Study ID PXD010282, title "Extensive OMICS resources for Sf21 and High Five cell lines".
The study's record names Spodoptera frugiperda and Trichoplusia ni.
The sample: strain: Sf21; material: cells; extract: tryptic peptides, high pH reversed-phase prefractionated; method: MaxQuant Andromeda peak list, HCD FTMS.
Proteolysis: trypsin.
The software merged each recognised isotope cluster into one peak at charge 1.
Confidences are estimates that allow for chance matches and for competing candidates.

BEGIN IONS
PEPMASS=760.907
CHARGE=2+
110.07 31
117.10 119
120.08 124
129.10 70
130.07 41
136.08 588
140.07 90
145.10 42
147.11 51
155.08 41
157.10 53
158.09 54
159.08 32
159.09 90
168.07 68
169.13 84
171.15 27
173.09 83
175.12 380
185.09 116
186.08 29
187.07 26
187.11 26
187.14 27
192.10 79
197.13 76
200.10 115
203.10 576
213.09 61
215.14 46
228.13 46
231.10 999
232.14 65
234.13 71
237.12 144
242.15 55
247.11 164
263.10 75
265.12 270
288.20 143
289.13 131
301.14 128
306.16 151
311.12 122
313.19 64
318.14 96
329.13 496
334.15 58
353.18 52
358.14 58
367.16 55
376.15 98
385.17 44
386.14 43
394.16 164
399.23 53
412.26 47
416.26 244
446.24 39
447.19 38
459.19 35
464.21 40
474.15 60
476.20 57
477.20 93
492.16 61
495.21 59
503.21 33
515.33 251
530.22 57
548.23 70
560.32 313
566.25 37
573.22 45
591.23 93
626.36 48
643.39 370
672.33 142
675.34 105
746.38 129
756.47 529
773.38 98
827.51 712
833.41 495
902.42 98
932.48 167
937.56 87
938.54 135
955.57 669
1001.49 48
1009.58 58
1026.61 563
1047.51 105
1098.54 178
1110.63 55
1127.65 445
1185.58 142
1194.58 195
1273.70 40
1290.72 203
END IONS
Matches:
* TEYTAQALQVQLR - 0.99
Modified residues: none
Elemental formula: C66H109N19O22
Theoretical neutral mass: 1519.7995 Da
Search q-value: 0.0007
Neutral mass: 1519.799 Da
Order not fixed by the main ion series: T1-E2
Fragment assignments: 136.08 is imm. Y | 145.10 is TA-CO internal | 155.08 is TA-H2O internal | 158.09 is y1-NH3 | 173.09 is TA internal | 175.12 is y1 | 200.10 is AQ internal | 203.10 is a2 | 213.09 is b2-H2O | 228.13 is QV internal | 231.10 is b2 | 237.12 is YT-CO internal | 242.15 is LQ internal | 247.11 is YT-H2O internal | 265.12 is YT internal | 288.20 is y2 | 313.19 is QAL internal | 376.15 is b3-H2O | 394.16 is b3 | 399.23 is y3-NH3 | 412.26 is ALQV internal | 416.26 is y3 | 477.20 is b4-H2O | 495.21 is b4 | 515.33 is y4 | 548.23 is b5-H2O | 566.25 is b5 | 626.36 is y5-NH3 | 643.39 is y5 | 756.47 is y6 | 827.51 is y7 | 938.54 is y8-NH3 | 955.57 is y8 | 1009.58 is y9-NH3 | 1026.61 is y9 | 1110.63 is y10-NH3 | 1127.65 is y10 | 1273.70 is y11-NH3 | 1290.72 is y11